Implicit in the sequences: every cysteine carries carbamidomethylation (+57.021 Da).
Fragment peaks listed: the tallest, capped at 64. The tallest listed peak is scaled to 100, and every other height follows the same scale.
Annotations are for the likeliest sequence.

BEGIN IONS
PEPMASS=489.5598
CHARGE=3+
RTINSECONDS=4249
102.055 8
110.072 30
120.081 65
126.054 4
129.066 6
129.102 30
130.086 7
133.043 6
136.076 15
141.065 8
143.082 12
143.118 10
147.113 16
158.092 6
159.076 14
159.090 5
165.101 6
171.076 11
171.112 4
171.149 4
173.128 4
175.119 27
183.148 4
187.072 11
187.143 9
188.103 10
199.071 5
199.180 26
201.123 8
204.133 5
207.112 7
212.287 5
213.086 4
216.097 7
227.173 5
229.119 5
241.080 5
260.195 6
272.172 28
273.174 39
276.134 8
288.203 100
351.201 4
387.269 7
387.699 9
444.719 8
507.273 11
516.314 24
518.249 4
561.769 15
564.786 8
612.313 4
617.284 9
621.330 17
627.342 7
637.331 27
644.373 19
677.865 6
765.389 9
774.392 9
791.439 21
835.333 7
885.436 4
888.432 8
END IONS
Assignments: [(175.119, "y1"), (288.203, "y2"), (637.331, "y5"), (774.392, "y6"), (387.699, "y6^2"), (888.432, "y7"), (444.719, "y7^2"), (518.249, "y8^2"), (561.769, "y9^2"), (216.097, "b2"), (158.092, "y1-NH3"), (617.284, "y10-H2O^2"), (199.071, "b2-NH3"), (188.103, "a2"), (201.123, "internal DL-CO"), (229.119, "internal DL"), (102.055, "imm E"), (110.072, "imm H"), (120.081, "imm F")]
Possible sequences: {"NTESFNHFSDLR": "very strong"}
Modified residues: none; Elemental formula: C63H91N19O22; Mass error: -0.7 ppm; Explained intensity: 43%; Backbone bonds with an ion: 8 of 11; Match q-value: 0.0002; Source protein: Immunoglobulin superfamily member 11 (Igsf11, P0C673); Protein positions: 331-342; Organism: Mus musculus; Precursor neutral mass: 1465.658 Da

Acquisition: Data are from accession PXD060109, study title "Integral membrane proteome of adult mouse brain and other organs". Origin (species): Mus musculus. Conditions of this sample: genotype: wild type; material: forebrain; extract: integral membrane fraction (carbonate-extracted); time: adult. The enzyme used for digestion was trypsin.